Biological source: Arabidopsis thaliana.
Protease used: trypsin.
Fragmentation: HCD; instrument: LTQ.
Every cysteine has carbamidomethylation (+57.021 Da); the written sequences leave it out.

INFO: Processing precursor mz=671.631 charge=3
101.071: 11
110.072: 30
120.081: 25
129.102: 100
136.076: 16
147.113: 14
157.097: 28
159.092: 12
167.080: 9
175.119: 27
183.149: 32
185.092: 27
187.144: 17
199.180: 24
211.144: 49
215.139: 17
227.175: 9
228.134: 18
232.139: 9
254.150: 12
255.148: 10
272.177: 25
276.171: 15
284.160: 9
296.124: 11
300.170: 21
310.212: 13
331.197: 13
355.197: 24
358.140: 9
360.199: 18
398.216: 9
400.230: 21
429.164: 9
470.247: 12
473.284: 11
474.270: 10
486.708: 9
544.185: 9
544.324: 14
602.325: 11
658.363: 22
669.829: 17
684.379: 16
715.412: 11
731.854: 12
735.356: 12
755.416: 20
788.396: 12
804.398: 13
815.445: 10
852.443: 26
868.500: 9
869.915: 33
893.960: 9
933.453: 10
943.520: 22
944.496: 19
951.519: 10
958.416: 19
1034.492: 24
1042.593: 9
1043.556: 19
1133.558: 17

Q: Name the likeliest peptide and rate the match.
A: PSEDDMGNSEVGHNALGAGR (prob. 0.99)

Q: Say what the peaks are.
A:
110.072 → imm H
157.097 → a2
175.119 → y1
185.092 → b2
852.443 → y9
658.363 → y7
958.416 → y19²⁺
360.199 → y4
669.829 → y14²⁺
544.324 → y6
735.356 → y15²⁺
296.124 → b3-H2O
473.284 → y5
951.519 → y10
429.164 → b4
232.139 → y2
398.216 → y8²⁺
167.080 → b2-H2O
544.185 → b5

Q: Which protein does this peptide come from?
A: 2,3-bisphosphoglycerate-independent phosphoglycerate mutase 1 (PGM1, O04499), residues 72 to 91; the same sequence is also encoded elsewhere (other genes: 2).